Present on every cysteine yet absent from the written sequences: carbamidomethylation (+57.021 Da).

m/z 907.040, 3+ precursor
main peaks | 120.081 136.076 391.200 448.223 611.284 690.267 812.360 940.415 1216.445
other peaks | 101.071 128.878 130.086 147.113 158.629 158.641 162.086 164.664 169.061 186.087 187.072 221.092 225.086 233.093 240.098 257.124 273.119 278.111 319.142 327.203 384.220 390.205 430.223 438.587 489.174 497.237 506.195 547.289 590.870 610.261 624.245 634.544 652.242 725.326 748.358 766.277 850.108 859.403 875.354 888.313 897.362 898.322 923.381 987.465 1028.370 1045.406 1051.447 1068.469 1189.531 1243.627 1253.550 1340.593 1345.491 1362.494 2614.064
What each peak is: 147.113 -> y_1 +K; 391.200 -> y_3 +PM(ox); 448.223 -> y_4 +G; 611.284 -> y_5 +Y; 725.326 -> y_6 +N; 812.360 -> y_7 +S; 940.415 -> y_8 +Q; 1068.469 -> y_9 +Q; 1253.550 -> y_11 +GQ; 1340.593 -> y_12 +S; 221.092 -> b_2 +YG; 278.111 -> b_3 +G; 506.195 -> b_6 +GGN; 898.322 -> b_9 +YND; 1045.406 -> b_10 +F; 1216.445 -> b_12 +GN; 130.086 -> y_1-NH3; 327.203 -> y_3-CH4SO; 384.220 -> y_4-CH4SO; 547.289 -> y_5-CH4SO; 748.358 -> y_7-CH4SO; 923.381 -> y_8-NH3; 1051.447 -> y_9-NH3; 489.174 -> b_6-NH3; 652.242 -> b_7-NH3; 766.277 -> b_8-NH3; 1028.370 -> b_10-NH3; 1362.494 -> b_13-NH3; 186.087 -> GQ internal; 257.124 -> QQ internal; 273.119 -> SGQ internal; 319.142 -> FGN internal; 101.071 -> imm. Q; 120.081 -> imm. F; 136.076 -> imm. Y
Peptide: YGGGGNYNDFGNYSGQQQSNYGPM(ox)K
How sure: near certain
Other candidates: none in contention
Mods: oxidation on M24 | Calculated monoisotopic mass: 2718.1041 Da | Share of listed intensity explained: 72% | Protein: Heterogeneous nuclear ribonucleoprotein A3 (HNRNPA3, P51991) | Location: 323-347 | Protein's organism: Homo sapiens | Observed mass: 2718.098 Da | Residues the ladder does not order: Y1-G2, G4-N6, Y7-D9, G11-N12, G15-Q16, P23-M24

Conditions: Taxonomy: Homo sapiens. MS2 fragmentation method: HCD.